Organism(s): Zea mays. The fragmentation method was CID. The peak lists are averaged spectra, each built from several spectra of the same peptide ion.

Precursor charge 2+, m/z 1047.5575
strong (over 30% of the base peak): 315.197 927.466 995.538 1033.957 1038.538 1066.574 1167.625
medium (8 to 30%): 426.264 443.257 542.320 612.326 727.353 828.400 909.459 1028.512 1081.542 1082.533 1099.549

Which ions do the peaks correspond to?
315.197 y_3 +PAK
443.257 y_4 +Q
542.320 y_5 +V
995.538 y_9
1066.574 y_10 +A
1167.625 y_11 +T
426.264 b_4
612.326 b_6 +GE
727.353 b_7 +D
828.400 b_8 +T
927.466 b_9 +V
1028.512 b_10 +T
1099.549 b_11 +A
909.459 b_9-H2O
1081.542 b_11-H2O
1038.538 precursor-H2O++
1082.533 b_11-H2O iso1

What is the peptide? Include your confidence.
{"QLIAGEDTVTAPQEVVQPAK": "firm"}

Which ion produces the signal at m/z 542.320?
The ion y_5 gives the peak at m/z 542.320; it corresponds to the last 5 residues (VQPAK), charge 1+.